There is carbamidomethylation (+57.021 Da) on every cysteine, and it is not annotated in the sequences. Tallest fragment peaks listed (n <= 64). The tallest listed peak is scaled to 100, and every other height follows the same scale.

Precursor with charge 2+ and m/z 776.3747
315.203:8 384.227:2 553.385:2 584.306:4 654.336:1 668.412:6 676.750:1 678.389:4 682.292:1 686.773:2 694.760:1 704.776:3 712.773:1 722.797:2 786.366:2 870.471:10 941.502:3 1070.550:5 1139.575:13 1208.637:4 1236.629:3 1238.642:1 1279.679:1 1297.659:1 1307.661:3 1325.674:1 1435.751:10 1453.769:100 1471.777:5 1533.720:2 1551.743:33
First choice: RVIAIDSDAES(+79.97)PAK (0.99)
Molecular formula: C62H107N18O26P | Bonds covered: 6 of 13 | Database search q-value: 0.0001 | Observed mass: 1550.735 Da | Residues the ladder does not order: R1-I5, S7-D8, P12-K14
Explained peaks: 315.203 -> y3 | 553.385 -> b5 | 668.412 -> b6 | 870.471 -> b8 | 941.502 -> b9 | 1070.550 -> b10 | 384.227 -> y4-H3PO4 | 584.306 -> y6-H3PO4 | 786.366 -> y8-H3PO4 | 1297.659 -> y13-H3PO4 | 1139.575 -> b11-H3PO4 | 1236.629 -> b12-H3PO4 | 1307.661 -> b13-H3PO4 | 654.336 -> b13-H3PO4++ | 1551.743 -> precursor

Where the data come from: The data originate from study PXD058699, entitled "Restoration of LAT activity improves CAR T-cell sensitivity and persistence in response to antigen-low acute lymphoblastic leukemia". The specimen is from Homo sapiens. Protein cleavage by trypsin. MS instrument: Q Exactive HF-X. The peak lists were processed by MaxQuant, which moves fragments of known charge to their 1+ m/z.